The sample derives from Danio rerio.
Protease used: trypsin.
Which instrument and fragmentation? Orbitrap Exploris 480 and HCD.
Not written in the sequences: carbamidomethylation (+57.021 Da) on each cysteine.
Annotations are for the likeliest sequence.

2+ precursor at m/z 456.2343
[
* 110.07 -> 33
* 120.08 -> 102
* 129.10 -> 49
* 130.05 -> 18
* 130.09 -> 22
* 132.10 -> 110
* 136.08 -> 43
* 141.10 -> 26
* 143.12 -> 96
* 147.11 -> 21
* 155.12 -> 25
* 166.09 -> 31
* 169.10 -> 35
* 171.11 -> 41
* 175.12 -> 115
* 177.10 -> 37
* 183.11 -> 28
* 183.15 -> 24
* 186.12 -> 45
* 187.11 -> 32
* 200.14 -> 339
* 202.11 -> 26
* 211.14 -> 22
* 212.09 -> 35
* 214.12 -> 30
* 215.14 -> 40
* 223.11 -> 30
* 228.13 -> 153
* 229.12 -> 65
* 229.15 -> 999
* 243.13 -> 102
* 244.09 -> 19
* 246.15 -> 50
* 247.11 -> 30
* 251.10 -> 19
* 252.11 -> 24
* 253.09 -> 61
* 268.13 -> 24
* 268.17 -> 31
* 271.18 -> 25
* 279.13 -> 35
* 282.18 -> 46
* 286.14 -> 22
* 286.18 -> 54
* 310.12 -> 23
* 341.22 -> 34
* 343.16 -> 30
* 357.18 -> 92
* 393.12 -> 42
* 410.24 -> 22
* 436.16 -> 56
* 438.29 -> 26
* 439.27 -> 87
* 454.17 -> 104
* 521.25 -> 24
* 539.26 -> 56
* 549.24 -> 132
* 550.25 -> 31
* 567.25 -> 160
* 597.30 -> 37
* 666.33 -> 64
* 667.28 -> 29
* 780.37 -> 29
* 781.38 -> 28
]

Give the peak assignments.
110.07: imm(H), 132.10: y1, 228.13: y2-H2O, 229.12: y2-NH3, 246.15: y2, 252.11: int(HGG), 253.09: b2, 310.12: b3, 436.16: b5-H2O, 454.17: b5, 539.26: a6, 549.24: b6-H2O, 567.25: b6, 666.33: b7, 780.37: b8

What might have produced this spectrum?
  DHGGSIVNI (0.99)

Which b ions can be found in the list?
b2, b3, b5, b6, b7 and b8.

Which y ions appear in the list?
y1 and y2.

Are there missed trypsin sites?
None.